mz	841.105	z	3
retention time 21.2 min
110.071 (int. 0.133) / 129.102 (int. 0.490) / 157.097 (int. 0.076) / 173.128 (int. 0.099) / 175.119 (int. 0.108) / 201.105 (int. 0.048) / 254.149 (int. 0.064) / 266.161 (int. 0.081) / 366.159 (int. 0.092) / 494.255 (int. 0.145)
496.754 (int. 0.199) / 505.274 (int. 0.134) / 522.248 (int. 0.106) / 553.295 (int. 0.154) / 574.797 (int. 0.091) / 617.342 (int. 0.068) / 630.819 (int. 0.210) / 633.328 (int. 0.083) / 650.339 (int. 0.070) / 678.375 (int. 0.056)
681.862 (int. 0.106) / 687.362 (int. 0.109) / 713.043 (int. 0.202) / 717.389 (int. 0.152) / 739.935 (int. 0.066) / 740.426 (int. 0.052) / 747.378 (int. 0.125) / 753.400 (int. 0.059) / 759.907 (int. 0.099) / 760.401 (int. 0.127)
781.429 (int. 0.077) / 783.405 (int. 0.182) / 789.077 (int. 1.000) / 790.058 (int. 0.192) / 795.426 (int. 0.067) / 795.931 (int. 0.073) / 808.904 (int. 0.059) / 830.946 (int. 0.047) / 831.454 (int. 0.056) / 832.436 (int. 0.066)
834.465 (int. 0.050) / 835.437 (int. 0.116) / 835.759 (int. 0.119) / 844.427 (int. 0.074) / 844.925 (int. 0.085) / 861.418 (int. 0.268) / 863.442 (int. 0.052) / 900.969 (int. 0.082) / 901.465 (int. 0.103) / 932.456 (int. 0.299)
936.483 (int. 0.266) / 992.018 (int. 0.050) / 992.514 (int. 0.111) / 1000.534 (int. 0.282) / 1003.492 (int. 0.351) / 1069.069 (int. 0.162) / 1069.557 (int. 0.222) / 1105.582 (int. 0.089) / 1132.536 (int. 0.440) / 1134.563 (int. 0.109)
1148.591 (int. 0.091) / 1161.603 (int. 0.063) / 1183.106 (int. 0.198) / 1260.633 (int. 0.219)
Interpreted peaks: 110.071 -> Imm-H | 129.102 -> a(2) | 157.097 -> b(2) | 175.119 -> y(1) | 254.149 -> b(3) | 266.161 -> int(HK) | 366.159 -> int(PMH) | 494.255 -> a(5) | 505.274 -> y(5) | 522.248 -> b(5) | 574.797 -> b(11)++ | 630.819 -> y(12)++ | 633.328 -> y(6) | 650.339 -> b(6) | 678.375 -> int(PMHKAL) | 687.362 -> y(13)++ | 747.378 -> y(7) | 759.907 -> b(14)++ | 789.077 -> y(22)+++ | 795.426 -> b(15)++ | 795.931 -> b(15)++ isotope | 808.904 -> y(15)++ | 830.946 -> b(16)++ | 831.454 -> b(16)++ isotope | 834.465 -> b(8) | 835.437 -> precursor-NH3+++ | 844.427 -> y(16)++ | 844.925 -> y(16)++ isotope | 861.418 -> y(8) | 900.969 -> y(17)++ | 901.465 -> y(17)++ isotope | 932.456 -> y(9) | 936.483 -> y(18)++ | 992.018 -> y(19)-NH3++ | 992.514 -> y(19)-NH3++ isotope | 1000.534 -> y(19)++ | 1003.492 -> y(10) | 1069.069 -> y(20)++ | 1132.536 -> y(11) | 1148.591 -> b(11) | 1183.106 -> y(22)++ | 1260.633 -> y(12)
Call: GVPMHKALANEIKEAANNQGSSVR (near certain)
Cleavages seen: 18 of 23
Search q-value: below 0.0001
From protein: Small ribosomal subunit protein uS7 (rpsG, B2UMU3)
Protein's organism: Akkermansia muciniphila
Measured neutral mass: 2520.293 Da
Residues whose order the peaks leave open: G1-V2, N10-E11, G20-V23

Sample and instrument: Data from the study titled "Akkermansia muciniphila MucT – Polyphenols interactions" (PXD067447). The sample under study is from Akkermansia muciniphila ATCC BAA-835. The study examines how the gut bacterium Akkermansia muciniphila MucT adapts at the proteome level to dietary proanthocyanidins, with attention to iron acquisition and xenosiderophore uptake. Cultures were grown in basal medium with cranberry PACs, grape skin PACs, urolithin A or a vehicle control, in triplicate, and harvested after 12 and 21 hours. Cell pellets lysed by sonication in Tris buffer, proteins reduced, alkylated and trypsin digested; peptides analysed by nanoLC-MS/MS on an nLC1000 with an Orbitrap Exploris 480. Recorded for this sample: strain: MucT (ATCC BAA-835); material: cells; medium: basal medium; treatment: vehicle control; time: 12 h. The protease used was trypsin. The spectra come from Orbitrap Exploris 480, and fragmentation was by HCD.